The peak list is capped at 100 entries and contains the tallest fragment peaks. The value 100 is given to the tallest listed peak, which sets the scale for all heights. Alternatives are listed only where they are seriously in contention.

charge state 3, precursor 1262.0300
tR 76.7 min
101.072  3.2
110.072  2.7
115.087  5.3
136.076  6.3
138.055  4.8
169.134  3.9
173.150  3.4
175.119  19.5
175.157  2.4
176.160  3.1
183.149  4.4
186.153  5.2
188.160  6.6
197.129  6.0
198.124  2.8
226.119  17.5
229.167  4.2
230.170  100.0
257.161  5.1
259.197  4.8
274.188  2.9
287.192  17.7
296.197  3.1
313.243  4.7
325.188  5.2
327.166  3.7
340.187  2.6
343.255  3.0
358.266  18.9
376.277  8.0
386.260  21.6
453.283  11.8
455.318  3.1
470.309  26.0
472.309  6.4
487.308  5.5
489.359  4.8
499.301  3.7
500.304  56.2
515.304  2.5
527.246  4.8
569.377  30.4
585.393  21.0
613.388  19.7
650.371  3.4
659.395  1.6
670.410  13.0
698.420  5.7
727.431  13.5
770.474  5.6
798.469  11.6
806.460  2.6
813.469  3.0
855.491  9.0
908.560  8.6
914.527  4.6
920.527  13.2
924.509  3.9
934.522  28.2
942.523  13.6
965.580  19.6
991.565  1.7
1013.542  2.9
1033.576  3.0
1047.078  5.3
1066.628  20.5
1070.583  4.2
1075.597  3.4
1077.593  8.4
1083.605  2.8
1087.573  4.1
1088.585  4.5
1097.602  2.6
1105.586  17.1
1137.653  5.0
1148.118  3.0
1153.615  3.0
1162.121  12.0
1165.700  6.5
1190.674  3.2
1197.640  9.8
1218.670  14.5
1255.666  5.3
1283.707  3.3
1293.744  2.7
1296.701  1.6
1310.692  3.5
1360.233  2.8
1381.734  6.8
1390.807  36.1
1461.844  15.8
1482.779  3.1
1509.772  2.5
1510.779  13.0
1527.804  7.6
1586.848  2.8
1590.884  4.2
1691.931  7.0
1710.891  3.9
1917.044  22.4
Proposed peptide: [+229.1629]-GVNIGGAGSYIYEK[+229.1629]PQTEAPQVTGPIEVPVVR, probability 0.99
PTMs: a TMT 6/10/11-plex tag on the N-terminus and a TMT 6/10/11-plex tag on K14; Formula: C165[13C]8H277N41[15N]2O51; Error: +1.8 ppm; Share of listed intensity explained: 85%; Cleavages seen: 28 of 31; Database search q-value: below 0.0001; Protein match: Cysteine-rich protein 2 (Crip2, Q9DCT8); Location: 66-97; Protein's organism: Mus musculus; Neutral mass: 3783.068 Da
Assignments:
y1	175.119
y2	274.188
y4	470.309
y5	569.377
y6	698.420
y8	908.560
y9	965.580
y10	1066.628
y11	1165.700
y12	1293.744
y13	1390.807
y14	1461.844
y15	1590.884
y16	1691.931
y18	1917.044
y19 2+	1137.653
y21 2+	1283.707
b1	287.192
b2	386.260
b3	500.304
b4	613.388
b5	670.410
b6	727.431
b7	798.469
b8	855.491
b9	942.523
b10	1105.586
b11	1218.670
b12	1381.734
b13	1510.779
b14 2+	934.522
b16 2+	1047.078
b17 2+	1097.602
b18 2+	1162.121
b19 2+	1197.640
y2-NH3	257.161
y4-NH3	453.283
b9-H2O	924.509
b10-H2O	1087.573
b18-NH3 2+	1153.615
a1	259.197
a2	358.266
a3	472.309
a4	585.393
a7	770.474
a9	914.527
a10	1077.593
a11	1190.674
a13	1482.779
internal-VP-CO	169.134
internal-VP	197.129
internal-PQ-CO	198.124
internal-PQ	226.119
internal-VPV	296.197
internal-PQV	325.188
internal-PQT	327.166
internal-PIE	340.187
internal-K[+229.1629]P	455.318
internal-EK[+229.1629]	487.308
internal-PQTEA	527.246
internal-YEK[+229.1629]	650.371
immonium Q	101.072
immonium Y	136.076
whole tag	230.170
b10-H2O isotope	1088.585

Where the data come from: Sample origin: Mus musculus. Experimental condition: material: skeletal muscle. For digestion, trypsin was used. Instrument of acquisition: Q Exactive HF.